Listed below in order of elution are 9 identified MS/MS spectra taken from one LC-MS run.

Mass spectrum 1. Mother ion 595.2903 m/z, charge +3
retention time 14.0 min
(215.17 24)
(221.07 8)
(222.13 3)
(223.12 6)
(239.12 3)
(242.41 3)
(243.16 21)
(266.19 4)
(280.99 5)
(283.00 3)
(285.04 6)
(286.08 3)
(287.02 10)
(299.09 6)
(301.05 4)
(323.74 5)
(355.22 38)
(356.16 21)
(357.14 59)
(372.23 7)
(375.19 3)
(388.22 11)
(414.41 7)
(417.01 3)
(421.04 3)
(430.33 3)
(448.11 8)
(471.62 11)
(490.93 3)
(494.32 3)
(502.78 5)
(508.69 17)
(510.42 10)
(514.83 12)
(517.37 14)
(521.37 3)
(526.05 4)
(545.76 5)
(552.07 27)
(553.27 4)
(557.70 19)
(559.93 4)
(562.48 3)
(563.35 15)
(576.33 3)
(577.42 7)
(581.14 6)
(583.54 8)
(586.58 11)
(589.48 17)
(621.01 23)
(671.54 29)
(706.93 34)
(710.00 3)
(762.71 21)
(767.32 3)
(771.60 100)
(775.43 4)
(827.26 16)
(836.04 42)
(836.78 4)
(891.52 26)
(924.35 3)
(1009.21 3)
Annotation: 430.33 (y3), 775.43 (y6), 388.22 (y6^2), 621.01 (y10^2), 671.54 (y11^2), 706.93 (y12^2), 471.62 (y12^3), 771.60 (y13^2), 514.83 (y13^3), 836.04 (y14^2), 557.70 (y14^3), 243.16 (b2), 372.23 (b3), 215.17 (a2), 448.11 (b8^2 or y11^3), 589.48 (precursor-18^3)
Best match: LEEATHNVDESERVR
Conf.: very strong
Formula: C72H118N24O29
Precursor error: -0.3 ppm
Bonds covered: 7 of 14
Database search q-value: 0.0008
Source protein: Tropomyosin isoforms a/b/d/f (lev-11, Q22866)
Precursor neutral mass: 1782.849 Da
Order not fixed by the main ion series: H6-D9, E10-E12, R13-R15

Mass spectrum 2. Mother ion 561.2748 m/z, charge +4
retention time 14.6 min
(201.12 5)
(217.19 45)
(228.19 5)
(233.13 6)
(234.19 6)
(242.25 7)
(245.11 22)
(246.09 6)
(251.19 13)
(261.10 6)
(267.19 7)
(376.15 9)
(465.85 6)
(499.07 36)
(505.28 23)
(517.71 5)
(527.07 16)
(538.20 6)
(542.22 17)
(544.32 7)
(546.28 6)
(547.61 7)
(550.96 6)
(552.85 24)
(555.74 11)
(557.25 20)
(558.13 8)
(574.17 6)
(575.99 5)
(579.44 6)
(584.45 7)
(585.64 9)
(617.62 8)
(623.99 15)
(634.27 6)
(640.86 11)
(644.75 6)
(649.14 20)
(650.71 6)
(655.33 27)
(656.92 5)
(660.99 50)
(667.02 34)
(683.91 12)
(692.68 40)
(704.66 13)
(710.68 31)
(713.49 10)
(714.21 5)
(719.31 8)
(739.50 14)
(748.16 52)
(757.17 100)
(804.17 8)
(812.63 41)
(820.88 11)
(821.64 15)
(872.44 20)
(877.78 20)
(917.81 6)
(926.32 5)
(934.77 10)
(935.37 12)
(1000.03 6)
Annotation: 527.07 (y9^2), 649.14 (y11^2), 713.49 (y12^2), 757.17 (y13^2), 505.28 (y13^3), 820.88 (y14^2), 667.02 (y17^3), 710.68 (y18^3), 245.11 (b2), 538.20 (b9^2), 217.19 (a2), 585.64 (y15^3 or b15^3), 623.99 (y16^3 or b16^3), 877.78 (y15^2 or b15^2), 934.77 (b16^2 or y16^2)
Best match: LMEDLQSEEDKGNHQNKVK
Conf.: very strong
Formula: C92H152N28O35S
Precursor error: +0.2 ppm
Bonds covered: 8 of 18
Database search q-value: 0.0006
Source protein: Myosin-4 (unc-54, P02566)
Precursor neutral mass: 2241.070 Da
Order not fixed by the main ion series: E3-L5, K11-K19

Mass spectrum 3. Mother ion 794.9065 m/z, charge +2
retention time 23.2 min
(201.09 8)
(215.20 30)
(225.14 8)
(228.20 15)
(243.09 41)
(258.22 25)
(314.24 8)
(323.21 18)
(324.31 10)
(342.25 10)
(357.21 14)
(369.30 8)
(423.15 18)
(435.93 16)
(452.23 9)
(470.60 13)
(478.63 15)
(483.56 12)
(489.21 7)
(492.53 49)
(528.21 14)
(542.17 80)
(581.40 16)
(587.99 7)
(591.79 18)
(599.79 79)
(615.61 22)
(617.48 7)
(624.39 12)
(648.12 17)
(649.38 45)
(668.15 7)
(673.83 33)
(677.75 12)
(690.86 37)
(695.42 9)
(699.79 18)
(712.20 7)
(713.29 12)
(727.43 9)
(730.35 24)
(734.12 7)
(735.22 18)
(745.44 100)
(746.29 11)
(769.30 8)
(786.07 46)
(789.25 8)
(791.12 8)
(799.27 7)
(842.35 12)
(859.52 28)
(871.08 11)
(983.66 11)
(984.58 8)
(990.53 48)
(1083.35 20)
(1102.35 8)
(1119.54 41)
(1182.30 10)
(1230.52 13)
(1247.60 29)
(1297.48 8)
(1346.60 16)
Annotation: 423.15 (y3), 745.44 (y6), 859.52 (y7), 990.53 (y8), 1119.54 (y9), 1247.60 (y10), 624.39 (y10^2), 1346.60 (y11), 673.83 (y11^2), 243.09 (b2), 342.25 (b3), 730.35 (b6), 258.22 (y2-18), 727.43 (y6-18), 225.14 (b2-18), 452.23 (b4-18), 581.40 (b5-18), 712.20 (b6-18), 713.29 (b6-17), 215.20 (a2), 314.24 (a3), 786.07 (precursor-18^2), 746.29 (y6 13C)
Best match: ELVQEMNPPKFEK
Conf.: very strong
Formula: C71H113N17O22S
Precursor error: +1.1 ppm
Bonds covered: 7 of 12
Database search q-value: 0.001
Source protein: Myosin-4 (unc-54, P02566)
Precursor neutral mass: 1587.798 Da
Order not fixed by the main ion series: E1-L2, P8-K10, F11-K13

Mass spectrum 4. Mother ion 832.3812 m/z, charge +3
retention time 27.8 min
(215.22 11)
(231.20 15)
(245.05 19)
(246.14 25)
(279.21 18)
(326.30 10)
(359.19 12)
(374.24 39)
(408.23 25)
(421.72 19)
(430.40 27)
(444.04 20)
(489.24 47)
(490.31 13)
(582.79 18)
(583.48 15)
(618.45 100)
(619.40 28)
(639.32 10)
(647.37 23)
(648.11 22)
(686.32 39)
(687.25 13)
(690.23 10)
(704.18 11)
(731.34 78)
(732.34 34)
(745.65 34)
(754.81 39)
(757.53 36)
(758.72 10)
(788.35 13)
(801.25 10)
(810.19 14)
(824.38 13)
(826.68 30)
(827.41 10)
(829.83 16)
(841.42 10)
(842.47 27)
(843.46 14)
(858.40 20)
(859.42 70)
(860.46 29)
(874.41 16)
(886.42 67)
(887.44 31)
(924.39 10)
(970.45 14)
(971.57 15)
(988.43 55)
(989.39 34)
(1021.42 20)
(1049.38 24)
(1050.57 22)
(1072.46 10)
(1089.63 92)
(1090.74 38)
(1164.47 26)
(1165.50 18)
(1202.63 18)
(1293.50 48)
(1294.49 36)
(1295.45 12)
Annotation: 246.14 (y2), 374.24 (y3), 489.24 (y4), 618.45 (y5), 731.34 (y6), 859.42 (y7), 988.43 (y8), 1089.63 (y9), 1202.63 (y10), 686.32 (b6), 886.42 (b8), 1049.38 (b9), 1164.47 (b10), 582.79 (b10^2), 1293.50 (b11), 647.37 (b11^2), 754.81 (b13^2), 841.42 (y7-18), 970.45 (y8-18), 1072.46 (y9-17), 858.40 (a8), 430.40 (y7^2 or b4), 826.68 (precursor-18^3), 490.31 (y4 13C), 619.40 (y5 13C), 687.25 (b6 13C), 732.34 (y6 13C), 860.46 (y7 13C), 887.44 (b8 13C), 989.39 (y8 13C), 1090.74 (y9 13C), 1165.50 (b10 13C), 1294.49 (b11 13C)
Best match: SRADQQAEYDELTEQLEDQAR
Conf.: very strong
Formula: C101H159N31O43
Precursor error: +0.4 ppm
Bonds covered: 13 of 20
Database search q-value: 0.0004
Source protein: Myosin-2 (myo-2, P12845)
Precursor neutral mass: 2494.122 Da
Order not fixed by the main ion series: S1-Q6, A7-E8, A20-R21

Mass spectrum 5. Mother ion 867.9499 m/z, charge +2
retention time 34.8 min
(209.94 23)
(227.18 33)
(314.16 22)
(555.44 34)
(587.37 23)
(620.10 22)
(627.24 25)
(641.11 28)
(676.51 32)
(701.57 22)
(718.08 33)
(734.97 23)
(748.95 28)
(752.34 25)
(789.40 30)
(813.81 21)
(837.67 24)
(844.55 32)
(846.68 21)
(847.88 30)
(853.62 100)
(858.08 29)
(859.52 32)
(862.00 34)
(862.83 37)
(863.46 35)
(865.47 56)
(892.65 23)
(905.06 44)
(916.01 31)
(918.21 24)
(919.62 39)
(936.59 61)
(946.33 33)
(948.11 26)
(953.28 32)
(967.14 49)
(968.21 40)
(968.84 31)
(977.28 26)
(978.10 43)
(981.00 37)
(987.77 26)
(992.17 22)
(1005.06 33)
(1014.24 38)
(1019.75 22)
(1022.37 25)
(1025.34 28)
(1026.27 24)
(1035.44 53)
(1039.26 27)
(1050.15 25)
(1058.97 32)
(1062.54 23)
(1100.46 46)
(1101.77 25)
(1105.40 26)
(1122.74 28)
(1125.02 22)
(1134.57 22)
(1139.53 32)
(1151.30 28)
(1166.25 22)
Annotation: 676.51 (y6), 789.40 (y7), 936.59 (y8), 1035.44 (y9), 1134.57 (y10), 227.18 (b2), 314.16 (b3), 946.33 (b9)
Best match: LLSGDDVVFLNQADTK
Conf.: strong
Formula: C76H123N19O27
Precursor error: +1.0 ppm
Bonds covered: 7 of 15
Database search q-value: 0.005
Source protein: LRRCT domain-containing protein (lron-8, Q9N5D7)
Precursor neutral mass: 1733.885 Da
Order not fixed by the main ion series: G4-D6, N11-K16

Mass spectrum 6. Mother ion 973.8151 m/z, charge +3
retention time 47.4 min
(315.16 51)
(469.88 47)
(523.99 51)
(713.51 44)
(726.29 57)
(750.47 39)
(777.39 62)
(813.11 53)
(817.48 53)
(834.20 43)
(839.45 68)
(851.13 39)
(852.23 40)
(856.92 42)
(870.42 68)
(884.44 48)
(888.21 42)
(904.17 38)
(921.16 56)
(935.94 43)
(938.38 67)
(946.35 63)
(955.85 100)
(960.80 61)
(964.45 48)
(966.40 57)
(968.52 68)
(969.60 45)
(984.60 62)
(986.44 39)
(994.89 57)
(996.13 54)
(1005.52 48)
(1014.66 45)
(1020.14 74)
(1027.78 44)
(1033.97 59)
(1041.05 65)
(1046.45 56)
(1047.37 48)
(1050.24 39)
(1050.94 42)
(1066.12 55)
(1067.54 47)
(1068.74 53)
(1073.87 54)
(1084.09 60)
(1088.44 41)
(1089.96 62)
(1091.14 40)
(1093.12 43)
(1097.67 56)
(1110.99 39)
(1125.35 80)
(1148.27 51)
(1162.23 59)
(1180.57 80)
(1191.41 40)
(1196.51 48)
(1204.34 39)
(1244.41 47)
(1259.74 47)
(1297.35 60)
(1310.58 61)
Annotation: 817.48 (y8), 1046.45 (y10), 1310.58 (y12), 713.51 (y13^2), 777.39 (y14^2), 870.42 (y15^2), 1041.05 (y18^2), 1097.67 (y19^2), 1297.35 (y23^2), 726.29 (b7), 839.45 (b8), 938.38 (b9), 1067.54 (b10), 1180.57 (b11)
Best match: [-17.0265]-QSKGNDLLVEIWQDYTTQEEAAAKAK
Conf.: strong
Formula: C128H199N33O45
Precursor error: -2.2 ppm
Bonds covered: 11 of 25
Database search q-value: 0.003
Source protein: Myosin-4 (unc-54, P02566)
Precursor neutral mass: 2918.423 Da
Order not fixed by the main ion series: Q1-K3, G4-L7, Y15-T16, T17-Q18, E19-K26

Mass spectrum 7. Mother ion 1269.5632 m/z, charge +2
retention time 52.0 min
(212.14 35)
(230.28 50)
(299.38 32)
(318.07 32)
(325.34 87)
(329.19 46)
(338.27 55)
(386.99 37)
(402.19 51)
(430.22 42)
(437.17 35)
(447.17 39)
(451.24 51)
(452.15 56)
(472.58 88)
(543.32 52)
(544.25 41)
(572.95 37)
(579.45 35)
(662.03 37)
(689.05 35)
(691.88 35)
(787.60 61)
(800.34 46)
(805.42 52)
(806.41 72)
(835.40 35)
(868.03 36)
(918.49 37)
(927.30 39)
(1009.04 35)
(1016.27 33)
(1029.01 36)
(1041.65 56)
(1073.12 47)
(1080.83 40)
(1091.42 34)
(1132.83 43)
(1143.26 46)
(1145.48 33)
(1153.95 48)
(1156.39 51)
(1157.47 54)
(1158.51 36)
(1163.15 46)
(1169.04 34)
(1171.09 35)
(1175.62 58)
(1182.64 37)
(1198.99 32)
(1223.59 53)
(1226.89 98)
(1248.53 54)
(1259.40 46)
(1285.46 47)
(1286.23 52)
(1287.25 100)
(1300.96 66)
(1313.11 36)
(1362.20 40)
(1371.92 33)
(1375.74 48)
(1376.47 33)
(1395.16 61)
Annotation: 338.27 (y2), 451.24 (y3), 927.30 (y7), 1041.65 (y8), 1156.39 (y9), 1285.46 (y10), 543.32 (b5), 805.42 (b7), 918.49 (b8)
Best match: LTQEAFDIMGFEDNETMDLYR
Conf.: very strong
Formula: C110H164N26O39S2
Precursor error: +1.1 ppm
Bonds covered: 9 of 20
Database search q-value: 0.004
Source protein: Myosin-3 (myo-3, P12844)
Precursor neutral mass: 2537.112 Da
Order not fixed by the main ion series: L1-A5, F6-D7, M9-F11, E15-D18, Y20-R21

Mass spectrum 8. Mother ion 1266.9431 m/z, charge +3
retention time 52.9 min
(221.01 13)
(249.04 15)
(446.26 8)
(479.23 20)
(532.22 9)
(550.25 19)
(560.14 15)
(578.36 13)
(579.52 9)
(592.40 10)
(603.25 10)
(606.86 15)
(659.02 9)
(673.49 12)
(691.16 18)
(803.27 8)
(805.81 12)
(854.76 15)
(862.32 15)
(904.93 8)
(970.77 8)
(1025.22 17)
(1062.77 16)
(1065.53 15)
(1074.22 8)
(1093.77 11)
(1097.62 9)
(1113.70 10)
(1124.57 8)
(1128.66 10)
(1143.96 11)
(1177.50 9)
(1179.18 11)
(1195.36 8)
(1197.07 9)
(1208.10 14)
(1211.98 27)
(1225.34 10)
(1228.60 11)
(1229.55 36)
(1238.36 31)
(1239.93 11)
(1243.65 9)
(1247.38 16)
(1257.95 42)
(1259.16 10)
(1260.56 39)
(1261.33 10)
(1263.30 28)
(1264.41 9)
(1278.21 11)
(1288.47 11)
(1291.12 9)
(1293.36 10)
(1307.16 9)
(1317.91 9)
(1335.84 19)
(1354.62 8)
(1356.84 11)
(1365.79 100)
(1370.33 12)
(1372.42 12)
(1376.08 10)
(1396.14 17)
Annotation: 446.26 (y4), 1260.56 (y22^2), 1365.79 (y24^2), 249.04 (b2), 479.23 (b4), 578.36 (b5), 904.93 (y24-18^3), 550.25 (a5)
Best match: TFDDVLYNTPLTTC[+57.0215]YSLIAKDC[+57.0215]SEEPTFAVLSK
Conf.: strong
Formula: C169H260N38O57S2
Precursor error: +0.5 ppm
Bonds covered: 6 of 32
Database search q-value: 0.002
Precursor neutral mass: 3797.807 Da
Order not fixed by the main ion series: T1-F2, L6-T9, P10-L11, T12-A29, V30-K33

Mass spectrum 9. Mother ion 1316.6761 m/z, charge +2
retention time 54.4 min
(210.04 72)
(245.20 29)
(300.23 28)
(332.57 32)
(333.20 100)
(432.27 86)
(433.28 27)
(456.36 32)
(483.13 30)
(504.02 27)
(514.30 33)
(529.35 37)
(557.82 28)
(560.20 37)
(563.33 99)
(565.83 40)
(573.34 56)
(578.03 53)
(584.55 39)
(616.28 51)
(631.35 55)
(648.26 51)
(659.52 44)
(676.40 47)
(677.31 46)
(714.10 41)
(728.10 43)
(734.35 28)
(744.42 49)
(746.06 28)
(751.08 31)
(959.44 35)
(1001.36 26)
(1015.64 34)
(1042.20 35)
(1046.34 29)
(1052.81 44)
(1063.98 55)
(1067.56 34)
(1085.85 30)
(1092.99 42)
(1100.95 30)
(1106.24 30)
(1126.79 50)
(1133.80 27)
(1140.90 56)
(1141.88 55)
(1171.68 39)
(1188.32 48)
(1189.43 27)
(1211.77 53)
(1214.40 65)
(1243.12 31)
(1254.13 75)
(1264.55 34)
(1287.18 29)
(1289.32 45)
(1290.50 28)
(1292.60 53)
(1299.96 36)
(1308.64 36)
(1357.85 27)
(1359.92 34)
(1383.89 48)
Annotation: 529.35 (y5), 616.28 (y6), 744.42 (y7), 1085.85 (y10), 1214.40 (y11), 245.20 (b2), 676.40 (b6), 1046.34 (b9), 560.20 (b5-17)
Best match: MIFGQVPC[+57.0215]LLSGDEEIVQSGAIIR
Conf.: strong
Formula: C115H190N30O36S2
Precursor error: -0.9 ppm
Bonds covered: 8 of 23
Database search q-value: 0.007
Source protein: Glutathione S-transferase P (gst-1, P10299)
Precursor neutral mass: 2631.338 Da
Order not fixed by the main ion series: M1-I2, F3-V6, P7-L9, L10-D13, E15-V17, G20-R24

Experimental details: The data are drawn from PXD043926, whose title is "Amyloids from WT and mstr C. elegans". The sample analysed here came from Caenorhabditis elegans. Recorded for this sample: strain: N2; genotype: wild type; material: whole worms; time: young adult; extract: amyloid enrichment (water-recovered, NaCl-precipitated insoluble fraction). Digestion enzyme: trypsin. The instrument was Orbitrap Fusion Lumos, and the fragmentation method was HCD. Fragment m/z values are accurate only to about 0.5.